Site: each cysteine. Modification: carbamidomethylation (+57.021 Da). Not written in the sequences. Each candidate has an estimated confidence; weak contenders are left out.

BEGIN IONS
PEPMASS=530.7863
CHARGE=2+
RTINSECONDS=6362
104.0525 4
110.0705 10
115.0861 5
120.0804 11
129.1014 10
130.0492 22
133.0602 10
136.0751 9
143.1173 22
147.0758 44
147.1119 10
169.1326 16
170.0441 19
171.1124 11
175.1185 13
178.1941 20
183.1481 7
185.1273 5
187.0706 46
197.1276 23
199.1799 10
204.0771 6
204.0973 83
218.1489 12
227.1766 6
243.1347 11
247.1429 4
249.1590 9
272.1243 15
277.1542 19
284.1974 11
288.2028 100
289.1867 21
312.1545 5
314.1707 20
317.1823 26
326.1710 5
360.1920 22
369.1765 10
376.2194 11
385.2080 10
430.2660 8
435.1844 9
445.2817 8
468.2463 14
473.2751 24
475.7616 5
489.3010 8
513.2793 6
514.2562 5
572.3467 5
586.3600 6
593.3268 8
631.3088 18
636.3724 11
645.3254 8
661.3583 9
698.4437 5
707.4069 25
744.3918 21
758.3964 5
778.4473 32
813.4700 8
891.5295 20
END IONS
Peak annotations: [(204.0973, "y2"), (187.0706, "y2-NH3"), (147.0758, "y1"), (317.1823, "y3"), (473.2751, "int(PVYL)"), (360.1920, "int(PVY)"), (130.0492, "y1-NH3"), (744.3918, "b7"), (631.3088, "b6"), (272.1243, "b3"), (468.2463, "b5"), (129.1014, "a2"), (369.1765, "b4"), (136.0751, "immonium Y"), (430.2660, "y4"), (593.3268, "y5"), (586.3600, "int(PVYLL)"), (312.1545, "int(DPV)")]
Peptide matches:
#1 VGDPVYLLGQ [near certain]
Mods: none
Calculated monoisotopic mass: 1059.5601 Da
Mass error: -1.9 ppm
Bonds covered: 7 of 9
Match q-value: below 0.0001
Protein match: Mitochondrial amidoxime-reducing component 1 (MTARC1, Q5VT66)
Taxon: Homo sapiens
Observed mass: 1059.558 Da
Looks chimeric with: GILAAFLTQK (2+), giving y1 147.1119, b2 171.1124, b3 284.1974, y3 376.2194, y4 489.3010, y5 636.3724, y6 707.4069, y7 778.4473, y8 891.5295

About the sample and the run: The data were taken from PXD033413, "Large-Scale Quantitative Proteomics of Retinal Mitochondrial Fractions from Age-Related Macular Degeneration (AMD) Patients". Sampled organism(s): Homo sapiens. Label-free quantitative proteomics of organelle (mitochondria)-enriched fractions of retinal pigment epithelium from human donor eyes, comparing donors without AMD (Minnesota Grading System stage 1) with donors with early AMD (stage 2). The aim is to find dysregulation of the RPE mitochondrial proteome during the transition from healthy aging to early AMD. Sample conditions: material: retinal pigment epithelium, organelle-enriched fraction; clinical group: early AMD (Minnesota Grading System stage 2). Proteins were proteolysed with trypsin. Mass spectrometer used: Orbitrap Fusion Lumos.